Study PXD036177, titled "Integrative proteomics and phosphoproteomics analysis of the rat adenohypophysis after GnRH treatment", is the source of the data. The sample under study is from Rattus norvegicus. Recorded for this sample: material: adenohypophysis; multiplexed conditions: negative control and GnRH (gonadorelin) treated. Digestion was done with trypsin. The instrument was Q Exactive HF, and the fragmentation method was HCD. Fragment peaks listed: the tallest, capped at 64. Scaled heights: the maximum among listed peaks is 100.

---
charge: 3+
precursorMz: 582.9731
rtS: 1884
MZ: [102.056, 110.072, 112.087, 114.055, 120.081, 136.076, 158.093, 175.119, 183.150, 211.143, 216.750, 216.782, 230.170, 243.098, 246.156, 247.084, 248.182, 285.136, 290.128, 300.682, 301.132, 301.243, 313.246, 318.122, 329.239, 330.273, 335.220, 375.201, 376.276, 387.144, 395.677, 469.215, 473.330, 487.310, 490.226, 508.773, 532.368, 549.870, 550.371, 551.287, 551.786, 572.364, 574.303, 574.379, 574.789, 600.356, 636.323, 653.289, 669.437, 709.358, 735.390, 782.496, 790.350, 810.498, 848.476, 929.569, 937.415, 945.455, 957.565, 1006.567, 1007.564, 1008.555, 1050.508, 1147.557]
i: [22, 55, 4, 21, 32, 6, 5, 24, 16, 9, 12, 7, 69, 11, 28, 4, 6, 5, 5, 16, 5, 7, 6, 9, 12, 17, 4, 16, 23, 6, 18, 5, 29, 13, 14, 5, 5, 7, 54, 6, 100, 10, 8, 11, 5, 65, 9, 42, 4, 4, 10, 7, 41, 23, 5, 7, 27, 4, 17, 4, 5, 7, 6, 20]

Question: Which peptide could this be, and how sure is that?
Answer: [+42.0106]-AEK[+229.1629]PLFHYDEAR (0.99)

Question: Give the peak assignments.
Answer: {"230.170": "intact tag", "600.356": "b3", "110.072": "imm H", "653.289": "y5", "790.350": "y6", "120.081": "imm F", "246.156": "y2", "937.415": "y7", "175.119": "y1", "810.498": "b5", "102.056": "imm E", "114.055": "b1", "1147.557": "y9", "395.677": "y6^2", "957.565": "b6", "375.201": "y3", "300.682": "b3^2", "183.150": "int PL-28", "490.226": "y4", "487.310": "int EK[+229.1629]", "243.098": "b2", "572.364": "a3", "211.143": "int PL", "782.496": "a5", "929.569": "a6", "136.076": "imm Y", "1050.508": "y8", "285.136": "int FH", "158.093": "y1-17", "469.215": "y7^2", "301.132": "int HY", "112.087": "imm R-17"}